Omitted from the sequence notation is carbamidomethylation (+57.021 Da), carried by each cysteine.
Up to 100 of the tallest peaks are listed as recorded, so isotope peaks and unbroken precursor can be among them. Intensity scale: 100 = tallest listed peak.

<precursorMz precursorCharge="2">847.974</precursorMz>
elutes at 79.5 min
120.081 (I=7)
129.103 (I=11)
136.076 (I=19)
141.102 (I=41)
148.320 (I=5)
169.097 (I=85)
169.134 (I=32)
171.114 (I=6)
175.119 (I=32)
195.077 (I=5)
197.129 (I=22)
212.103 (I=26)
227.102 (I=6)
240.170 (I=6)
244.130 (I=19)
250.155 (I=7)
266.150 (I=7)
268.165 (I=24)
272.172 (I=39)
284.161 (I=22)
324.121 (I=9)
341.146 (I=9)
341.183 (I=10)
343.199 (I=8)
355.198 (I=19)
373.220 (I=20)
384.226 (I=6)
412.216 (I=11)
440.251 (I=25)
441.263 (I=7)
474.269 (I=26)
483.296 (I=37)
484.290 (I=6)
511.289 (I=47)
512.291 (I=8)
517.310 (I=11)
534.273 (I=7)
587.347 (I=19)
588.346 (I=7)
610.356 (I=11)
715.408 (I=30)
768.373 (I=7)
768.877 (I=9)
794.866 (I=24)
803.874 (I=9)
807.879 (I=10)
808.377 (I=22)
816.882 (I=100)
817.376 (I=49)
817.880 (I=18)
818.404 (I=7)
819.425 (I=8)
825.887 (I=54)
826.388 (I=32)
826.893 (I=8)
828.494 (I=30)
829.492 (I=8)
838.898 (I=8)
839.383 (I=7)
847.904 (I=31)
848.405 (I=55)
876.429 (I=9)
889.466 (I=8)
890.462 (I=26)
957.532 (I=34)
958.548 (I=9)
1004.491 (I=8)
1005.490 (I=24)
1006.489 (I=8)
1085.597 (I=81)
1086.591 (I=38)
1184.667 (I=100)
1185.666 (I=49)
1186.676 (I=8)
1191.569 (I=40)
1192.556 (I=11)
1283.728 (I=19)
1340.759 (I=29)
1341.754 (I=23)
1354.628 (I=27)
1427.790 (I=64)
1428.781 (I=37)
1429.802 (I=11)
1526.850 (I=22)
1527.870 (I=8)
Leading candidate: APVSGVVQELQITTPR, probability 99%
Mods: none
Theoretical neutral mass: 1693.9363 Da
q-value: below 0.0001
From protein: Membrane fusion protein (MFP) family protein (Pden_2037, A1B3N5)
Taxon: Paracoccus denitrificans
Order not fixed by the main ion series: A1-P2
Annotation:
- y(10), 1184.667
- b(2), 169.097
- y(9), 1085.597
- y(13), 1427.790
- y(10) isotope, 1185.666
- b(6), 511.289
- a(2), 141.102
- y(2), 272.172
- y(9) isotope, 1086.591
- a(6), 483.296
- y(8), 957.532
- int(PV-CO), 169.134
- y(1), 175.119
- y(7), 828.494
- y(6), 715.408
- y(12), 1340.759
- y(4), 474.269
- int(PVSGV), 440.251
- b(3), 268.165
- y(12) isotope, 1341.754
- int(PVS), 284.161
- y(14), 1526.850
- int(PV), 197.129
- y(3), 373.220
- y(5), 587.347
- y(11), 1283.728
- b(4), 355.198
- int(VSG), 244.130
- b(7), 610.356
- b(5), 412.216
- int(PVSG), 341.183
- b(6) isotope, 512.291
- int(QIT), 343.199
- y(10) 2nd isotope, 1186.676
- y(7) isotope, 829.492
- y(5) isotope, 588.346
- b(3)-H2O, 250.155
- int(PVS-H2O), 266.150
- a(3), 240.170
- a(5), 384.226

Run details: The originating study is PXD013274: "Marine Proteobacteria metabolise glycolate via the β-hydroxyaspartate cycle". Origin (species): Paracoccus denitrificans PD1222. Conditions of this sample: strain: PD1222; material: cells; time: mid-exponential phase; extract: SDS lysate, tryptic peptides (SP3). Protein digestion was performed with trypsin. Spectrometer: Q Exactive.